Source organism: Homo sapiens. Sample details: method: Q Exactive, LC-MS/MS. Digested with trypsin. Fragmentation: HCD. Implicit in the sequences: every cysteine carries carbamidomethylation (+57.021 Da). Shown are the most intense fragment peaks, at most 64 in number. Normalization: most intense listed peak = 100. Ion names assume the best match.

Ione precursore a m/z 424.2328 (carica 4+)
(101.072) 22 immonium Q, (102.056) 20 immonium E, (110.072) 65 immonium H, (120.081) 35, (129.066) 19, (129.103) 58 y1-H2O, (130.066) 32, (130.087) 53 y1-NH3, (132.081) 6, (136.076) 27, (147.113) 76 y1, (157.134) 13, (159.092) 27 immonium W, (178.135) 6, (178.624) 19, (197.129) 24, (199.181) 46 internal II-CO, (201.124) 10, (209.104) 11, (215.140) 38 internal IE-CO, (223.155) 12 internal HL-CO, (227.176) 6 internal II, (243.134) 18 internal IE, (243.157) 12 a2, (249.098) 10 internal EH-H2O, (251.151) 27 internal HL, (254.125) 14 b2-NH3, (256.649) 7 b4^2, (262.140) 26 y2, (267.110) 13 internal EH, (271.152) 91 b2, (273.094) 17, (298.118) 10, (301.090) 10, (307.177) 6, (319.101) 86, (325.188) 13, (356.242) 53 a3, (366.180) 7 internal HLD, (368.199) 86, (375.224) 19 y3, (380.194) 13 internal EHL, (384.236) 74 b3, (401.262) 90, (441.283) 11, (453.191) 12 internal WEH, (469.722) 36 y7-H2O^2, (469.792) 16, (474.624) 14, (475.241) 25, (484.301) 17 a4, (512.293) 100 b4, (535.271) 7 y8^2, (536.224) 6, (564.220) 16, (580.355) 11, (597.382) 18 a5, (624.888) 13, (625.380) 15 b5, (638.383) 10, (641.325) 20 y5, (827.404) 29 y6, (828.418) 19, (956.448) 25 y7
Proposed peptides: {"RNIQIIEWEHLDK": "high"}
Formula: C76H120N22O22; Theoretical neutral mass: 1692.8948 Da; Explained intensity: 62%; Species: Homo sapiens; Precursor neutral mass: 1692.902 Da; Residues whose order the peaks leave open: R1-N2, E9-H10